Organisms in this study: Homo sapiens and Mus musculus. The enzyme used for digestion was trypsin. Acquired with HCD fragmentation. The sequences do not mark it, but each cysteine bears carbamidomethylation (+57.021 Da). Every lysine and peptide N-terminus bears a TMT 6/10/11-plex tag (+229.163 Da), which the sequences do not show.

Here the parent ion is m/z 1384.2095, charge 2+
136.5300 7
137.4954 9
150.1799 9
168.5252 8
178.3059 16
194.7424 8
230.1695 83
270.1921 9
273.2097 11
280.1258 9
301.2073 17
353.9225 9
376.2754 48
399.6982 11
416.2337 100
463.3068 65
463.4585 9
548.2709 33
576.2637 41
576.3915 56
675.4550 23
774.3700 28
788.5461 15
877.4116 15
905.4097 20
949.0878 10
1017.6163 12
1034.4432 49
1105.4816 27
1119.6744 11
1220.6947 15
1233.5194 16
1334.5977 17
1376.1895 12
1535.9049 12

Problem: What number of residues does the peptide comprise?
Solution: The peptide is 21 residues long.

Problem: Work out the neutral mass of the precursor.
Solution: It is 2766.404 Da, since (m/z − 1.00728) × 2 gives that value.

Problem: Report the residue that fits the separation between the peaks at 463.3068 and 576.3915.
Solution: The two peaks differ by 113.0847; this matches leucine or isoleucine (L/I), residue mass 113.0841.

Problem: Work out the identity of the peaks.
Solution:
ion	m/z
cleaved tag	230.1695
a1	273.2097
b1	301.2073
y1	376.2754
b2	416.2337
y2	463.3068
a3	548.2709
b3	576.2637
y3	576.3915
y4	675.4550
b5	774.3700
y5	788.5461
a6	877.4116
b6	905.4097
y7	1017.6163
b7	1034.4432
b8	1105.4816
b10	1334.5977

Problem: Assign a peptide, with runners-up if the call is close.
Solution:
#1 ADCPTMEAQTTLTTNDIVISK (almost certain)

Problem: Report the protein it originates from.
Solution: Protein Red (IK, Q13123, Homo sapiens), residues 261 to 281 (other genes whose proteins hold it: 1).

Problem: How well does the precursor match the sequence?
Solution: We calculate m/z 1384.2165, so the error is -5.1 ppm.

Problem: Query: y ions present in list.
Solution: y1, y2, y3, y4, y5 and y7.